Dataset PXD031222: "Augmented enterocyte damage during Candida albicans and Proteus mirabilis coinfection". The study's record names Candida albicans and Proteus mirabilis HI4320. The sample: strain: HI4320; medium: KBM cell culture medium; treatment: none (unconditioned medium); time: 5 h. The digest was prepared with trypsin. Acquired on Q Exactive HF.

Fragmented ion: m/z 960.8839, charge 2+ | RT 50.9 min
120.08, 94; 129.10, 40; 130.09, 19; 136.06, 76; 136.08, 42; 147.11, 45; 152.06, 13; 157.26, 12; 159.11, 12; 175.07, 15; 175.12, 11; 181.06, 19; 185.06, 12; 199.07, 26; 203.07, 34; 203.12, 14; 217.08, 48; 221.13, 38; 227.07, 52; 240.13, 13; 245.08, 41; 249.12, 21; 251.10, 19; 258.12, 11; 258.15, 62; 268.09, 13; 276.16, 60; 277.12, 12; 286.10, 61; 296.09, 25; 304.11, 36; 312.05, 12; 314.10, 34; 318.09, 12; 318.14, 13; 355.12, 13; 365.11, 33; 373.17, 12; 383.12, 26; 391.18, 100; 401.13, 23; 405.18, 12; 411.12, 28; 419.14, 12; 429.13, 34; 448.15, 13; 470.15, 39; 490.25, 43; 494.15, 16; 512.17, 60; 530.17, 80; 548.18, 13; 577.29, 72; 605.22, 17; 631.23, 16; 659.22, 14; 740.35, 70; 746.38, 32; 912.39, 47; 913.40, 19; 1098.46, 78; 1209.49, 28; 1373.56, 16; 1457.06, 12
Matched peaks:
- y1 +K, 147.11
- y2 +E, 276.16
- y3 +D, 391.18
- y4 +V, 490.25
- y5 +S, 577.29
- y6 +Y, 740.35
- y8 +GD, 912.39
- y10 +GE, 1098.46
- b2 +ED, 245.08
- b5 +SDT, 548.18
- y1-H2O, 129.10
- y1-NH3, 130.09
- y2-H2O, 258.15
- y3-H2O, 373.17
- y11-NH3, 1209.49
- b2-H2O, 227.07
- b3-H2O, 314.10
- b4-H2O, 429.13
- b5-H2O, 530.17
- a2, 217.08
- a3, 304.11
- int(DS-CO), 175.07
- int(DS-H2O), 185.06
- int(DS), 203.07
- int(TF-CO), 221.13
- int(TF), 249.12
- int(YS), 251.10
- int(DSDT), 419.14
- F immonium, 120.08
- Y immonium, 136.08
Putative peptide: EDSDTFQGEGDYSVDEK 99%
PTMs: none
Precursor mass error: -0.6 ppm
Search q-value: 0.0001
Organism: Proteus mirabilis
Order taken from the database: E1-D2, S3-T5, F6-Q7, G8-E9, G10-D11